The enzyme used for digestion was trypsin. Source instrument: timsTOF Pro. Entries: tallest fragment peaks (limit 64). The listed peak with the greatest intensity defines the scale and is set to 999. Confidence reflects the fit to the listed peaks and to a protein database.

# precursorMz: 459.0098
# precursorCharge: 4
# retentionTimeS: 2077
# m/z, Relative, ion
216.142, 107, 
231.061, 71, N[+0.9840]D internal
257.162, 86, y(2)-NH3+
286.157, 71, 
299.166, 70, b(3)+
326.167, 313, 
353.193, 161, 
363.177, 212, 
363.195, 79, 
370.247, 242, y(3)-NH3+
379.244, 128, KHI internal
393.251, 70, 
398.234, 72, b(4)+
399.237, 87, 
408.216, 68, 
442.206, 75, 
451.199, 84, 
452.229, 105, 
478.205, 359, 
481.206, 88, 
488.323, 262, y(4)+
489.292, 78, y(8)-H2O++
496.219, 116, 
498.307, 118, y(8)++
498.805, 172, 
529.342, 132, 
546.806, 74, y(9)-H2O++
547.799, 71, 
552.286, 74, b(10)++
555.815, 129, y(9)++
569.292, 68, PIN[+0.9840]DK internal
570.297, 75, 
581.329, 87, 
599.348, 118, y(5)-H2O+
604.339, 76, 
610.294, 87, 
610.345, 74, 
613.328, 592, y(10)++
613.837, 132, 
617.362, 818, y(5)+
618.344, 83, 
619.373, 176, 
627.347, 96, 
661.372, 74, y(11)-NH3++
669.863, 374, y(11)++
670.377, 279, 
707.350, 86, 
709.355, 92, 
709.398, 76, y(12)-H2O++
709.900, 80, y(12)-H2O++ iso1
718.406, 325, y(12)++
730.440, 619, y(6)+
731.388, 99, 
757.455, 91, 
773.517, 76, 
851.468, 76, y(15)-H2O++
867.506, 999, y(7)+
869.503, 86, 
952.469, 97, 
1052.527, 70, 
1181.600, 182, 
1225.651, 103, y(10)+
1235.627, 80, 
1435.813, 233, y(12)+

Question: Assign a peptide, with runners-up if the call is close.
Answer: LQGVPIN[+0.9840]DKHIETIVR - 99%

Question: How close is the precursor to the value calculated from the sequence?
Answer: m/z (calc) = 459.0112; error = -3.0 ppm.